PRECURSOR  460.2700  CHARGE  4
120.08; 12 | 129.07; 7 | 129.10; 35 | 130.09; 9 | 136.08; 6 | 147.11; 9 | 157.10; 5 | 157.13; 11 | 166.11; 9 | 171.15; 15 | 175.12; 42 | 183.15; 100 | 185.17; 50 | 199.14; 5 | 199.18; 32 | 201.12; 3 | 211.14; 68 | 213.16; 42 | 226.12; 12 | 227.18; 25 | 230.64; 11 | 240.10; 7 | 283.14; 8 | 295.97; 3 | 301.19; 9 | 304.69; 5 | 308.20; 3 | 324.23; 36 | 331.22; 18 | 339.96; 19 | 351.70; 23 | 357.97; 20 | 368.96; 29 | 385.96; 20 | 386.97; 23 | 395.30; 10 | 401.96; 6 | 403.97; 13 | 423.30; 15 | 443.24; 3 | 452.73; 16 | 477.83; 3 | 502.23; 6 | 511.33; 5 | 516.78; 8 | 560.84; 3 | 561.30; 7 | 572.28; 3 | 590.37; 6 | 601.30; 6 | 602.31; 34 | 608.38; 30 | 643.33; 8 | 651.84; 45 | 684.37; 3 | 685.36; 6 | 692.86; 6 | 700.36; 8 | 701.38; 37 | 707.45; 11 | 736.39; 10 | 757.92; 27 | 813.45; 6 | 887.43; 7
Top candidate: IPLLVVGNKSDLEERR - 99%
Modified residues: none
Formula: C80H140N24O25
Calculated mass: 1837.0421 Da
Precursor error: +4.8 ppm
From protein: Ras-related protein Ral-B (RALB, P11234)
Position in protein: 121-136
Neutral mass: 1837.051 Da
Annotated peaks:
120.08; 12 "?" | 129.07; 7 "?" | 129.10; 35 "VG-CO internal" | 130.09; 9 "?" | 136.08; 6 "?" | 147.11; 9 "?" | 157.10; 5 "VG internal" | 157.13; 11 "?" | 166.11; 9 "y2²⁺" | 171.15; 15 "VV-CO internal" | 175.12; 42 "y1" | 183.15; 100 "a2" | 185.17; 50 "LV-CO internal" | 199.14; 5 "VV internal" | 199.18; 32 "LL-CO internal" | 201.12; 3 "?" | 211.14; 68 "b2" | 213.16; 42 "LV internal" | 226.12; 12 "?" | 227.18; 25 "LL internal" | 230.64; 11 "y3²⁺" | 240.10; 7 "?" | 283.14; 8 "?" | 295.97; 3 "?" | 301.19; 9 "?" | 304.69; 5 "?" | 308.20; 3 "?" | 324.23; 36 "b3" | 331.22; 18 "y2" | 339.96; 19 "?" | 351.70; 23 "y5²⁺" | 357.97; 20 "?" | 368.96; 29 "?" | 385.96; 20 "?" | 386.97; 23 "?" | 395.30; 10 "?" | 401.96; 6 "?" | 403.97; 13 "?" | 423.30; 15 "PLLV internal" | 443.24; 3 "y3-NH3" | 452.73; 16 "y7²⁺" | 477.83; 3 "?" | 502.23; 6 "?" | 511.33; 5 "b10²⁺" | 516.78; 8 "y8²⁺" | 560.84; 3 "?" | 561.30; 7 "?" | 572.28; 3 "y4-NH3" | 590.37; 6 "?" | 601.30; 6 "?" | 602.31; 34 "y10²⁺" | 608.38; 30 "?" | 643.33; 8 "y11-NH3²⁺" | 651.84; 45 "y11²⁺" | 684.37; 3 "?" | 685.36; 6 "y5-NH3" | 692.86; 6 "y12-NH3²⁺" | 700.36; 8 "?" | 701.38; 37 "y12²⁺" | 707.45; 11 "?" | 736.39; 10 "?" | 757.92; 27 "y13²⁺" | 813.45; 6 "?" | 887.43; 7 "y7-NH3"

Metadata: Sample organism: Homo sapiens. Proteolytic enzyme: trypsin. Frag. method: HCD.